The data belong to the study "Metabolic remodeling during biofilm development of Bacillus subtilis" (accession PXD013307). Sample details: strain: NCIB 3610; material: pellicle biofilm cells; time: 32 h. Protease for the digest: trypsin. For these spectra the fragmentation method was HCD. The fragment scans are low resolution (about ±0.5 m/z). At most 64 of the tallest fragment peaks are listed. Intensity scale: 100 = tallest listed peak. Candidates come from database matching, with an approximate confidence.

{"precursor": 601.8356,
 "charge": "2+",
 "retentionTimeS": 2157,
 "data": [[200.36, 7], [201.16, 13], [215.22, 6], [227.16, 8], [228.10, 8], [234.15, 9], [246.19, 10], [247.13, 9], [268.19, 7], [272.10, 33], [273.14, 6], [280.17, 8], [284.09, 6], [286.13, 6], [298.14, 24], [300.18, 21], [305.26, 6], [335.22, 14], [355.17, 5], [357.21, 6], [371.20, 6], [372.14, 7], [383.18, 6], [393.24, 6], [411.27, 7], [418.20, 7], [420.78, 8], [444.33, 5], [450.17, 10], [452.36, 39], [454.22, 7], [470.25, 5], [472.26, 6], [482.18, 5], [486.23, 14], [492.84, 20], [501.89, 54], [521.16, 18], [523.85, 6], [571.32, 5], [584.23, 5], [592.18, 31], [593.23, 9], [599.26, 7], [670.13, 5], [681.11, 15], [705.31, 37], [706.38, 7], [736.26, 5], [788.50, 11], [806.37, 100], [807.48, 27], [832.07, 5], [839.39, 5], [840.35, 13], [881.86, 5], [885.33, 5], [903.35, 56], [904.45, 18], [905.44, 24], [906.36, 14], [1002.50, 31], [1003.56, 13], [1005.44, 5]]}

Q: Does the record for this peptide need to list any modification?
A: No modification to report.

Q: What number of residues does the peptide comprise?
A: 12 residues in total.

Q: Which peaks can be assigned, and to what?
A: 234.15 is y2 +SK, 335.22 is y3 +T, 450.17 is y4 +D, 521.16 is y5 +A, 592.18 is y6 +A, 705.31 is y7 +L, 806.37 is y8 +T, 905.44 is y9 +V, 1002.50 is y10 +P, 501.89 is y10^2, 201.16 is b2 +SL, 298.14 is b3 +P, 492.84 is y10-H2O^2, 280.17 is b3-H2O, 470.25 is a5, 593.23 is y6 13C, 706.38 is y7 13C, 807.48 is y8 13C, 906.36 is y9 13C, 1003.56 is y10 13C

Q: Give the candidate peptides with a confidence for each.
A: {"SLPVTLAADTSK": "confident, 99%"}

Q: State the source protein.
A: Putative cysteine desulfurase NifS (nifS, P38033), residues 277 to 288.

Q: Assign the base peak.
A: The m/z 806.37 peak is y8, meaning the last 8 residues (TLAADTSK), charge 1+.

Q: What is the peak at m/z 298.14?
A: For m/z 298.14, the assignment is b3: the first 3 residues (SLP), charge 1+.

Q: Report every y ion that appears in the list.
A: y2, y3, y4, y5, y6, y7, y8, y9 and y10.